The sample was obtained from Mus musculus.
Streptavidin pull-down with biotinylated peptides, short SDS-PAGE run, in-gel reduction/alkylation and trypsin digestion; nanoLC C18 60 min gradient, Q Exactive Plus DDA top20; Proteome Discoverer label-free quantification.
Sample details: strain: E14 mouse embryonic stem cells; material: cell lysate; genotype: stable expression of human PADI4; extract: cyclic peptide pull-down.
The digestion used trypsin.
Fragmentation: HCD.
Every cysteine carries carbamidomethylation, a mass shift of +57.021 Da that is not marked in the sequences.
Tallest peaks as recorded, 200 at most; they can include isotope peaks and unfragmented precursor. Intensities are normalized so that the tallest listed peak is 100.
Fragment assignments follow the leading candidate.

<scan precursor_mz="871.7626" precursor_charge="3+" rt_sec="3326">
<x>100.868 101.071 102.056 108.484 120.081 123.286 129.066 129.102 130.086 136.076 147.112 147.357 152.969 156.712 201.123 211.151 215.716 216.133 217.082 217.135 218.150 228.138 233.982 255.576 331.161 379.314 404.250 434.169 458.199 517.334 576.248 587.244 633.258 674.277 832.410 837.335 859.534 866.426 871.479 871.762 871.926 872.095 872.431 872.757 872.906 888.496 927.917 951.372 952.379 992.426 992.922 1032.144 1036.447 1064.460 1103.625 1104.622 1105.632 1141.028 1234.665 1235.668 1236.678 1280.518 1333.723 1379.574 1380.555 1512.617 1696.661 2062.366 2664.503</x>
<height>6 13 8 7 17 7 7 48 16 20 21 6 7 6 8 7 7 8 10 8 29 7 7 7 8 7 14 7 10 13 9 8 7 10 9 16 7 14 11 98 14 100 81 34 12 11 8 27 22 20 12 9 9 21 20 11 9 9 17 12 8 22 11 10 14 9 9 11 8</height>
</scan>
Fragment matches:
y1 147.112
y2 218.150
y4 404.250
y5 517.334
y8 888.496
y10 1103.625
y11 1234.665
y12 1333.723
b4 458.199
b5 587.244
b6 674.277
b7 837.335
b8 951.372
b9 1064.460
b10(2+) 576.248
b11 1280.518
b12 1379.574
b16(2+) 927.917
b17(2+) 992.426
y1-H2O 129.102
y1-NH3 130.086
y2-NH3 201.123
precursor(3+) 871.762
SK internal 216.133
ES internal 217.082
Imm-E 102.056
Imm-Y 136.076
precursor(3+) isotope 872.095
precursor(3+) 2nd isotope 872.431
b8 isotope 952.379
b17(2+) isotope 992.922
y10 isotope 1104.622
y10 2nd isotope 1105.632
y11 isotope 1235.668
y11 2nd isotope 1236.678
Leading candidate: GREDESYNISEVMSKEEILSVAK
Confidence: 0.99
Calculated monoisotopic mass: 2612.2640 Da
Precursor mass error: +0.8 ppm
Backbone bonds with an ion: 17 of 22
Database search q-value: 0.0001
Protein match: Lymphocyte-specific helicase (Hells, Q60848)
Order taken from the database: G1-D4, S14-K15, S20-V21